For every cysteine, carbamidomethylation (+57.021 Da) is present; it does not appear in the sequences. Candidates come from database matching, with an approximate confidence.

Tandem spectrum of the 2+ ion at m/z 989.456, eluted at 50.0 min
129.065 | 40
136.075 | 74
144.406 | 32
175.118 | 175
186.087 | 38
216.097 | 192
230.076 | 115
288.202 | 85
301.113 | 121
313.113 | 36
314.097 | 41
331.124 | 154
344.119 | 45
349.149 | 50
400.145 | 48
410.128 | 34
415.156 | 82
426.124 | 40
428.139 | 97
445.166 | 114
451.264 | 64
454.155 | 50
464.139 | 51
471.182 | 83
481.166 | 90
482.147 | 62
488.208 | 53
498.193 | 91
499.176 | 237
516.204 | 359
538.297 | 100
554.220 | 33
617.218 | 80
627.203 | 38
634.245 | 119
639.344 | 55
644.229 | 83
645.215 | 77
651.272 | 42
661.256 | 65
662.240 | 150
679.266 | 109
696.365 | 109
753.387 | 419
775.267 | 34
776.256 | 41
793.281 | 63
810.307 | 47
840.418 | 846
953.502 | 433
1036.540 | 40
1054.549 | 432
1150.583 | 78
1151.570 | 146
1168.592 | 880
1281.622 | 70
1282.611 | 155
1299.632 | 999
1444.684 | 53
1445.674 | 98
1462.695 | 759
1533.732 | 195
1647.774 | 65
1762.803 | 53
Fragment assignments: 175.118 (y1), 288.202 (y2), 451.264 (y3), 538.297 (y4), 639.344 (y5), 696.365 (y6), 753.387 (y7), 840.418 (y8), 953.502 (y9), 1054.549 (y10), 1168.592 (y11), 1299.632 (y12), 1462.695 (y13), 1533.732 (y14), 1647.774 (y15), 1762.803 (y16), 216.097 (b2), 331.124 (b3), 445.166 (b4), 516.204 (b5), 679.266 (b6), 810.307 (b7), 1036.540 (y10-18), 1150.583 (y11-18), 1151.570 (y11-17), 1281.622 (y12-18), 1282.611 (y12-17), 1444.684 (y13-18), 1445.674 (y13-17), 313.113 (b3-18), 314.097 (b3-17), 428.139 (b4-17), 498.193 (b5-18), 499.176 (b5-17), 661.256 (b6-18), 662.240 (b6-17), 793.281 (b7-17), 488.208 (a5), 651.272 (a6), 186.087 (int(NA)), 230.076 (int(ND)), 301.113 (int(DNA)), 344.119 (int(NDN)), 349.149 (int(NAY)), 415.156 (int(NDNA)), 136.075 (imm(Y))
Proposed sequence: TNDNAYMNTLSGGTSYLR (confidence 0.99)
Elemental formula: C82H128N24O31S; Bonds covered: 16 of 17; Measured neutral mass: 1976.897 Da

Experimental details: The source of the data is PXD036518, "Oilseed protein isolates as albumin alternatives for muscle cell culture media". Alkaline extraction (pH 12.5), acid precipitation (pH 4.5), resolubilization at pH 7.2, 3 kDa ultrafiltration; DTT/IAA, S-trap trypsin digestion; nanoLC C18 100-min gradient, Orbitrap Exploris 480 DDA. Experimental condition: organism: Brassica napus; material: rapeseed protein isolate; extract: alkaline extraction, acid precipitation, soluble at pH 7.2, ultrafiltration 3 kDa. Digestion enzyme: trypsin. Spectra were acquired by HCD fragmentation; the instrument was Orbitrap Exploris 480.